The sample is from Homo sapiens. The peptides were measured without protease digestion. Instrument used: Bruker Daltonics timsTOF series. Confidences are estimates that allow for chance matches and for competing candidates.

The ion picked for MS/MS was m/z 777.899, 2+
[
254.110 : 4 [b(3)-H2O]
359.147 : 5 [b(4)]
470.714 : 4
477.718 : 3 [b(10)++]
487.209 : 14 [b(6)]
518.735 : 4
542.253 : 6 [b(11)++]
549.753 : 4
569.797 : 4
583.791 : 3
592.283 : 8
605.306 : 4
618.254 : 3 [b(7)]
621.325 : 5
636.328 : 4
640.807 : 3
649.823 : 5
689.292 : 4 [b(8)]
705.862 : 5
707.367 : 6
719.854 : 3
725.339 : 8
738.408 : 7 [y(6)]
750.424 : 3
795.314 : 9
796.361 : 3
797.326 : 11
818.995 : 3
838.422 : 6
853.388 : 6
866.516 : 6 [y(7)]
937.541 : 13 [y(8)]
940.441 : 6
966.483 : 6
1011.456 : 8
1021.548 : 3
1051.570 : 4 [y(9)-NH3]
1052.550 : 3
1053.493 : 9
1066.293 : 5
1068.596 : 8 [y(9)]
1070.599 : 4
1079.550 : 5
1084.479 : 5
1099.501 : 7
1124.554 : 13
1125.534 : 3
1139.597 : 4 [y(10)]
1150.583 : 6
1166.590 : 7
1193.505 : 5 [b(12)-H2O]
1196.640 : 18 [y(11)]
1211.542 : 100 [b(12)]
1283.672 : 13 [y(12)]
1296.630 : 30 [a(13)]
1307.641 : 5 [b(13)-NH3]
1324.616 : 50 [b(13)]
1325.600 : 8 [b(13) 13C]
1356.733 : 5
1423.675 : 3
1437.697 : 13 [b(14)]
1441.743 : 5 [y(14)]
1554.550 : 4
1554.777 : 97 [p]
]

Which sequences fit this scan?
[Acetyl]-ASASGAMAKHEQILV [very strong]

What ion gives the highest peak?
m/z 1211.542: b(12), the first 12 residues (ASASGAMAKHEQ), charge 1+.

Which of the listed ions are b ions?
b4, b6, b7, b8, b10, b11, b12, b13 and b14.

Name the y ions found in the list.
y6, y7, y8, y9, y10, y11, y12 and y14.